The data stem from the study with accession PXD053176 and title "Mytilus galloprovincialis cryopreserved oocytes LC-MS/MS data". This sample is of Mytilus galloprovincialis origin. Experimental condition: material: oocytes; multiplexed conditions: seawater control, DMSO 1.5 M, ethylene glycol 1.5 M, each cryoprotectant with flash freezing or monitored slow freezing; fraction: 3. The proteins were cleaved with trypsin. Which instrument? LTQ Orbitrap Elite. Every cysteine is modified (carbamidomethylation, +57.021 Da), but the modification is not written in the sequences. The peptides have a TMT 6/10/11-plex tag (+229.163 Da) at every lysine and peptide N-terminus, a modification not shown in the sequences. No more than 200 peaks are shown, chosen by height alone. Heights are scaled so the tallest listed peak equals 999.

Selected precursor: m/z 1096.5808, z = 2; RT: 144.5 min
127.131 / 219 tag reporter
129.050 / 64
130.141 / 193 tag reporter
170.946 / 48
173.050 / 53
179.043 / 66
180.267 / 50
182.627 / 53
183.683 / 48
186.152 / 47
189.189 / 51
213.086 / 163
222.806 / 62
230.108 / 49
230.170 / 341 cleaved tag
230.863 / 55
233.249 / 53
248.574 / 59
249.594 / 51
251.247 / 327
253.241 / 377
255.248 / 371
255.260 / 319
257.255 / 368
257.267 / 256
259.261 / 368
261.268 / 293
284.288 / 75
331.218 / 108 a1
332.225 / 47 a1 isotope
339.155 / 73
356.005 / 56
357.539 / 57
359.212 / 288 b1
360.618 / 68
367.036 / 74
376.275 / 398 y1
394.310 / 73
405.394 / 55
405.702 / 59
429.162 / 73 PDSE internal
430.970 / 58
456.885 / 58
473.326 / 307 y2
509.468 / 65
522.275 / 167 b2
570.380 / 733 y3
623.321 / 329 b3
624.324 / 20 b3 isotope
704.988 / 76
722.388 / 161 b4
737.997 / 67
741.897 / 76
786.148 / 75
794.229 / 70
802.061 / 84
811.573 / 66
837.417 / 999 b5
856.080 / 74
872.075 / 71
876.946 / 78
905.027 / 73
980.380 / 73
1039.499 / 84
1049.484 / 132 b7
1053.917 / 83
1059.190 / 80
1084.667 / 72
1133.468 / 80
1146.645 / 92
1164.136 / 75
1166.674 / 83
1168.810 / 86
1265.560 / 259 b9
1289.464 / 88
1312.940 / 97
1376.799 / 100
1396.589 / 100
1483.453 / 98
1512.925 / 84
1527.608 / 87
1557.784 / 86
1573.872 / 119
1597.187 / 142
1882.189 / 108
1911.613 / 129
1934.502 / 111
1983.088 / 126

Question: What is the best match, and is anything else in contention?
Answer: EYTVDPDSEMLLPPK - very strong

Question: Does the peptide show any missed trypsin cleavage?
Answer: There are none.

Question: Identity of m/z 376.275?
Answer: The annotation at m/z 376.275 is y1, which stands for the last residue (K), charge 1+.